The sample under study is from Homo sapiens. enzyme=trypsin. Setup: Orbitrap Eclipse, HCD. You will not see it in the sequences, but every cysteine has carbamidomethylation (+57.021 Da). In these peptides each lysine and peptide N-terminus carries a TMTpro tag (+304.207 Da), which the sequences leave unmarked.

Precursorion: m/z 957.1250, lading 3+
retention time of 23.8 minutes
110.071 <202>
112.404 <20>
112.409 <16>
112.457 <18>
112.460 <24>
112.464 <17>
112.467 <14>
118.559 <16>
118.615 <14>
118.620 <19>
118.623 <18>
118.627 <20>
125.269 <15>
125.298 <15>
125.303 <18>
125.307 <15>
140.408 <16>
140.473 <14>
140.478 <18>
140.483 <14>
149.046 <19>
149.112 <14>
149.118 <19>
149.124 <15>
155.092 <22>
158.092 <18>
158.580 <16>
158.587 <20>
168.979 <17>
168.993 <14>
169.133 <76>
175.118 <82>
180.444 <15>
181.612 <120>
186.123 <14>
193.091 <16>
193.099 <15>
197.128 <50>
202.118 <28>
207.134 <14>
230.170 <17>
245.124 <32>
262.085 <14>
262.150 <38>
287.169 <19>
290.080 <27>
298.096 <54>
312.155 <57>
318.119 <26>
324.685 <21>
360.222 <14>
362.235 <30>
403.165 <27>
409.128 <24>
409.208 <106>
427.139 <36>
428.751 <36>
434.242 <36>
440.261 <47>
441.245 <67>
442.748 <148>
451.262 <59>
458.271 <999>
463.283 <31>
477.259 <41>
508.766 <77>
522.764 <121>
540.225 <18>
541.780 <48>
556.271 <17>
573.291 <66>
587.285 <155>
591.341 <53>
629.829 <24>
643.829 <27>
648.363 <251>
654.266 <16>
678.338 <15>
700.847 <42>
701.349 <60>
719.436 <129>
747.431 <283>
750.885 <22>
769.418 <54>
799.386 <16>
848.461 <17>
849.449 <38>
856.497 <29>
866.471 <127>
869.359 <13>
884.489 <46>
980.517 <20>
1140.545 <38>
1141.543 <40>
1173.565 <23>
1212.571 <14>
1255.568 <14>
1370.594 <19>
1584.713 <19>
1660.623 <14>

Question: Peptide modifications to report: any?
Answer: Negative.

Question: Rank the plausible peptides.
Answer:
#1 GTQGVHCEINVDDCNPPVDPVSR 99%

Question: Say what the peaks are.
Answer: 110.071 immonium H; 158.092 y1-NH3; 169.133 PV-CO internal; 175.118 y1; 197.128 PV internal; 245.124 y2-NH3; 262.085 CE-CO internal; 262.150 y2; 290.080 CE internal; 298.096 HC internal; 312.155 PVD internal; 362.235 b1; 403.165 CEI internal; 409.128 HCE-H2O internal; 409.208 PPVD internal; 427.139 HCE internal; 440.261 y4-H2O; 441.245 y4-NH3; 442.748 b6^2; 458.271 y4; 463.283 b2; 522.764 b7^2; 540.225 HCEI internal; 556.271 y5-NH3; 587.285 b8^2; 591.341 b3; 643.829 b9^2; 648.363 b4; 700.847 b10^2; 701.349 b10^2 13C; 719.436 a5; 747.431 b5; 769.418 y7; 799.386 b12-NH3^2; 848.461 y8-H2O; 849.449 y8-NH3; 856.497 a6; 866.471 y8; 884.489 b6; 980.517 y9; 1140.545 y10; 1141.543 y10 13C; 1173.565 b8; 1255.568 y11; 1370.594 y12

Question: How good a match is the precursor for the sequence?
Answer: From the calculated m/z, 957.1225, an error of +2.7 ppm follows.

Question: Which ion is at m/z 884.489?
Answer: The ion at m/z 884.489 is b6, corresponding to the first 6 residues (GTQGVH), charge 1+.

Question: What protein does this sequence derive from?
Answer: Neurogenic locus notch homolog protein 1 (NOTCH1, P46531), residues 1212 to 1234.